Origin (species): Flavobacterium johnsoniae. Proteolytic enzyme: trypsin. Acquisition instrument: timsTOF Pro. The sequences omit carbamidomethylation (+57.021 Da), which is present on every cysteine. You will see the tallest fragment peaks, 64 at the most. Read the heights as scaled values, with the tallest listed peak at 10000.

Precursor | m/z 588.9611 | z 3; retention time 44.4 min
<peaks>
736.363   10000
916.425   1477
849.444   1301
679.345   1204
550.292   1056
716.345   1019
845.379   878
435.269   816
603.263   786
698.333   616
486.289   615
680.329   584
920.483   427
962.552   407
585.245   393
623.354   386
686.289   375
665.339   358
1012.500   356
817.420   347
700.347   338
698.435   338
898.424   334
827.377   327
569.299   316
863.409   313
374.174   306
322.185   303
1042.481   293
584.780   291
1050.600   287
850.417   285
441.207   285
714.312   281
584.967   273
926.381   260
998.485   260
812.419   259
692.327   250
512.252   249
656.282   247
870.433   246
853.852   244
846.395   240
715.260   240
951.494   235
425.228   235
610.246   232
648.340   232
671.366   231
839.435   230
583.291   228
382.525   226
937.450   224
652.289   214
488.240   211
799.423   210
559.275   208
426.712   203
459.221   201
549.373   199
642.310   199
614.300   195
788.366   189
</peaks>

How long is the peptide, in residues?
15 amino acid residues.

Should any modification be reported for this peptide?
No modifications to list.

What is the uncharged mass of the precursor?
Taking the proton mass 1.00728 off the m/z and then multiplying by 3 gives 1763.861 Da.

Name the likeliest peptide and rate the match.
ETKEDLEALGEDIFR (0.99)

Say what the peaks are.
736.363,y6
916.425,b8
849.444,y7
679.345,y5
550.292,y4
716.345,b6
845.379,b7
435.269,y3
603.263,b5
698.333,b6-18
920.483,y8
585.245,b5-18
1012.500,b9-17
898.424,b8-18
827.377,b7-18
322.185,y2
425.228,y7^2+
583.291,p-17^3+
488.240,b4

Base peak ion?
m/z 736.363 is y6: the last 6 residues (GEDIFR), charge 1+.